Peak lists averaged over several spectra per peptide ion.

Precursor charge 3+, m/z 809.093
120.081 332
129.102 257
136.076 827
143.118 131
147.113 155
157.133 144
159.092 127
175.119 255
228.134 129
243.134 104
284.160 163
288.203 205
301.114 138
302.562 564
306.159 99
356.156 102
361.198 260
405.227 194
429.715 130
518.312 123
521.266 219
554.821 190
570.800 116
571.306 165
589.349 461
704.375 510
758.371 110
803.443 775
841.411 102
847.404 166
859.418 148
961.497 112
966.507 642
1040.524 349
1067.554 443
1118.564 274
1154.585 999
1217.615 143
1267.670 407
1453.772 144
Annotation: 175.12 is y1 +R, 306.16 is y2 +M, 405.23 is y3 +V, 518.31 is y4 +I, 589.35 is y5 +A, 704.38 is y6 +D, 803.44 is y7 +V, 966.51 is y8 +Y, 1067.55 is y9 +T, 1154.59 is y10 +S, 1267.67 is y11 +I, 1453.77 is y13 +SV, 758.37 is b7, 859.42 is b8 +T, 841.41 is b8-H2O, 521.27 is b10-H2O^2, 570.80 is b11-H2O^2, 136.08 is imm Y
Match: KGET[Carbamyl]LADTISVISTYVDAIVMR, 0.99
Mods: carbamylation on T4
Chemical formula: C105H177N27O36S
Monoisotopic mass: 2424.2570 Da
Bond coverage: 14 of 21
Species: Escherichia coli
Residues whose order the peaks leave open: K1-D7, S10-V11

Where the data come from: Species of origin: Escherichia coli. These are HCD spectra.